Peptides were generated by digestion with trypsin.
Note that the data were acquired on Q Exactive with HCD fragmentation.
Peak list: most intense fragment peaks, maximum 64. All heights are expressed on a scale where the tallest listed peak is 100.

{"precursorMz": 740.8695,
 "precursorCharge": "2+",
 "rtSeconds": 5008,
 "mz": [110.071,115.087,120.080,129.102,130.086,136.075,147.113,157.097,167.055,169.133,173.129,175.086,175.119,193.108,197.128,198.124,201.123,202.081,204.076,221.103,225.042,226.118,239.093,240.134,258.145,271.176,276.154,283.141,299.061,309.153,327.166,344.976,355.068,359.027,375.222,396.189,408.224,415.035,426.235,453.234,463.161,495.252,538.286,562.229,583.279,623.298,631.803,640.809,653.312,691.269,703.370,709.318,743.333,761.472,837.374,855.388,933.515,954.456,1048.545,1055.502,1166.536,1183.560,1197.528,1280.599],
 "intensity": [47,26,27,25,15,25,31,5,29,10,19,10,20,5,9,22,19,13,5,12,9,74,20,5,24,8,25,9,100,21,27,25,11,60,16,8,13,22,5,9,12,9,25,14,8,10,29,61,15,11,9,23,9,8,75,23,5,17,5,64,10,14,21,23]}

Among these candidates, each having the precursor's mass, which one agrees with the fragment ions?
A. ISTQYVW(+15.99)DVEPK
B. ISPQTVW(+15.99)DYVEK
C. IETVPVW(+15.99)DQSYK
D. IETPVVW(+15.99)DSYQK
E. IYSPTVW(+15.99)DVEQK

Candidate B: ISPQTVW(+15.99)DYVEK. Count of matched b and y ions: 4 for A, 12 for B, 1 for C, 1 for D and 1 for E.

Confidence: 0.90
Fragment matches: y1 (147.11), y2 (276.15), y3 (375.22), y4 (538.29), y5 (653.31), y6 (855.39), y7 (954.46), y8 (1055.50), y9 (1183.56), y10^2 (640.81), b2 (201.12), b4 (426.24), y1-H2O (129.10), y1-NH3 (130.09), y2-H2O (258.15), y6-H2O (837.37), y9-NH3 (1166.54), y9-H2O^2 (583.28), y10-H2O^2 (631.80), b4-H2O (408.22), a2 (173.13), internal-PQ-CO (198.12), internal-PQ (226.12), internal-PQT-H2O (309.15), internal-PQT (327.17), internal-PQTVW(+15.99)D (743.33), Y immonium (136.08)